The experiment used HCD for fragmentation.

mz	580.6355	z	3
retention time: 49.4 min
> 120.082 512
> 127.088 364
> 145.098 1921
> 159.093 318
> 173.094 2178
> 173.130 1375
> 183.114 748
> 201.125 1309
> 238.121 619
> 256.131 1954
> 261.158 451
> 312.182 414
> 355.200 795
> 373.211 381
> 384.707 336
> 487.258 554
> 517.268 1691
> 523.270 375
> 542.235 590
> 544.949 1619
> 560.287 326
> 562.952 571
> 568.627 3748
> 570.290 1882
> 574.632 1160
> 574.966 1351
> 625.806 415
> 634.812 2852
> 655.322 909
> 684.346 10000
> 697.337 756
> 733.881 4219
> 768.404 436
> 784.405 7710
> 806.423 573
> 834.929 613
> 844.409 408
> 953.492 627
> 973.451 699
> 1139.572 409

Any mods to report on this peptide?
No reportable modification.

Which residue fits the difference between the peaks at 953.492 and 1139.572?
The spacing comes out at 186.080. That corresponds to tryptophan (W), residue mass 186.079.

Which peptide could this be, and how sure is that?
ATTVVEWFYRPEGGK
Reliability: very high, 99%

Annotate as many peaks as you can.
684.35 y11(2+)
784.41 y13(2+)
733.88 y12(2+)
634.81 y10(2+)
173.09 b2
256.13 b3-H2O
145.10 a2
570.29 y9(2+)
173.13 internal TV-CO
574.97 prec-H2O(3+) 13C
201.13 internal TV
574.63 prec-H2O(3+)
355.20 b4-H2O
183.11 internal TV-H2O
953.49 y8
834.93 y14(2+)
806.42 y7
487.26 y5
120.08 Imm-F
261.16 y3
625.81 y10-H2O(2+)
1139.57 y9
373.21 b4
523.27 y13(3+)
159.09 Imm-W